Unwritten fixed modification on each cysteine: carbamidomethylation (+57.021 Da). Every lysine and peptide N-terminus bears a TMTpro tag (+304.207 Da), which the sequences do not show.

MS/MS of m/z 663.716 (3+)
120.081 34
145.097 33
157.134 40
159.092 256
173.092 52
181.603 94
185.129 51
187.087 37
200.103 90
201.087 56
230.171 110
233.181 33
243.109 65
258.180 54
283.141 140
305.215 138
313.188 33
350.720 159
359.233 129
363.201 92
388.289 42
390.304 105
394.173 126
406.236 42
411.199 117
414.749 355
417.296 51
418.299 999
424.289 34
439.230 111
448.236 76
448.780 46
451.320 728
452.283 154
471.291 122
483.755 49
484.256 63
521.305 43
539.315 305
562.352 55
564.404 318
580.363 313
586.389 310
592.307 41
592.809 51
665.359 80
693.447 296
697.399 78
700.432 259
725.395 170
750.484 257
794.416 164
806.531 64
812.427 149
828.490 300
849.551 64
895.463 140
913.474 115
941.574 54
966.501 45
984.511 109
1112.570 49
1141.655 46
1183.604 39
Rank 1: FSWSTAQAILEK [near certain]
Mods: only the fixed ones
Calculated mass: 1988.1228 Da
Backbone bonds with an ion: 11 of 11
Protein: Ribonuclease H2 subunit A (Rnaseh2a, Q9CWY8)
Measured neutral mass: 1988.126 Da
Ions assigned:
| m/z | ion |
|---|---|
| 451.320 | y1 |
| 580.363 | y2 |
| 539.315 | b2 |
| 693.447 | y3 |
| 159.092 | Imm-W |
| 725.395 | b3 |
| 794.416 | b4-18 |
| 452.283 | b1 |
| 812.427 | b4 |
| 895.463 | b5-18 |
| 305.215 | whole tag |
| 913.474 | b5 |
| 984.511 | b6 |
| 697.399 | a3 |
| 806.531 | y4 |
| 562.352 | y2-18 |
| 1112.570 | b7 |
| 966.501 | b6-18 |
| 521.305 | b2-18 |
| 1183.604 | b8 |
| 424.289 | a1 |
| 120.081 | Imm-F |
| 313.188 | int QAI |

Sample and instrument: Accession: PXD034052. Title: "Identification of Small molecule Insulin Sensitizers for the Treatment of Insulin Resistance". Taxon: Mus musculus. The sample was digested using trypsin. MS/MS on Orbitrap Eclipse, fragmentation by HCD.